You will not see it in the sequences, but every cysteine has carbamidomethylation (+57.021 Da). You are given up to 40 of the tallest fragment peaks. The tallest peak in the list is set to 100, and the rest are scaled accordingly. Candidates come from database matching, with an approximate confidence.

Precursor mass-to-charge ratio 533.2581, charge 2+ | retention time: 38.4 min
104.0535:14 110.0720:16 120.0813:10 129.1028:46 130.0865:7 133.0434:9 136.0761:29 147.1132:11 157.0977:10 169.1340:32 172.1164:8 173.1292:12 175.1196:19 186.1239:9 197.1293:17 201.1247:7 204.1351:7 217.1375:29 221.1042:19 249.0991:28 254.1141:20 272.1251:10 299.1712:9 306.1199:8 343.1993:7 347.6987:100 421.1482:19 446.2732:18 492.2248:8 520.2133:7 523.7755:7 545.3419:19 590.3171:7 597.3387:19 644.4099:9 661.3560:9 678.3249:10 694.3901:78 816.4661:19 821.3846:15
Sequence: MLCAGSLEGK
Match probability: 0.90
Elemental formula: C43H76N12O15S2
Monoisotopic mass: 1064.4995 Da
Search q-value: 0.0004
Measured neutral mass: 1064.502 Da
Order taken from the database: M1-L2, G5-E8
Fragment ions: 104.0535: imm. M; 129.1028: y1-H2O; 130.0865: y1-NH3; 133.0434: imm. C(cam); 147.1132: y1; 186.1239: y2-H2O; 204.1351: y2; 217.1375: a2; 590.3171: y6; 661.3560: y7; 821.3846: y8

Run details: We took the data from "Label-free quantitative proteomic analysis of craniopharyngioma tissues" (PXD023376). The sample was taken from Homo sapiens. Experimental condition: material: tumor tissue; clinical group: papillary craniopharyngioma. The proteins were cleaved with trypsin. The peptide ions were fragmented by HCD; the mass spectrometer was Q Exactive Plus.